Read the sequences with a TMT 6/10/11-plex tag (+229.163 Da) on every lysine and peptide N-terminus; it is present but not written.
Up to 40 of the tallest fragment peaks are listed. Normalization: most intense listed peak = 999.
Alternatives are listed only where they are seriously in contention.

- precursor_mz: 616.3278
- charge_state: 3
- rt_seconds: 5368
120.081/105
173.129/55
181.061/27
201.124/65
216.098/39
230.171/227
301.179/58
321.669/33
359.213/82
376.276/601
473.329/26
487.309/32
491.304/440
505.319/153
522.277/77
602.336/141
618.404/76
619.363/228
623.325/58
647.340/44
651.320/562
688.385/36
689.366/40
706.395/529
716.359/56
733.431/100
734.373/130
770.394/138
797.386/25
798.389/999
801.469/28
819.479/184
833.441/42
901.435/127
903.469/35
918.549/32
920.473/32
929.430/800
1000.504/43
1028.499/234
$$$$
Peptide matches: {"EYEFMVLSQDK": "confident"}
PTMs: only the fixed ones
Error: +1.5 ppm
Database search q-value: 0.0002
Organism: Drosophila melanogaster
Residues the ladder does not order: none
Fragment assignments:
120.081	imm F
173.129	int(LS-CO)
201.124	int(LS)
216.098	int(SQ)
230.171	intact tag
301.179	y3-H2O 2+
359.213	b1
376.276	y1
491.304	y2
522.277	b2
602.336	y3-NH3
619.363	y3
623.325	a3
651.320	b3
688.385	y4-H2O
689.366	y4-NH3
706.395	y4
770.394	a4
798.389	b4
801.469	y5-H2O
819.479	y5
901.435	a5
918.549	y6
929.430	b5
1000.504	a6
1028.499	b6

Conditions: Sampled organism(s): Drosophila melanogaster. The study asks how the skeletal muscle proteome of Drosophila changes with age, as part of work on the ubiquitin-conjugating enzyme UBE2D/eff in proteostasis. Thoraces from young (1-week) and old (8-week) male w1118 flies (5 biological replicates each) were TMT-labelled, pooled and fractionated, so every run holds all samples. Experimental condition: run type: fraction series; strain: w1118; material: thorax (skeletal muscle), male; mixed conditions: age 1 week and 8 weeks; fraction: 15. Proteins were cut into peptides with trypsin. Spectra were acquired by HCD fragmentation; the instrument was Orbitrap Fusion.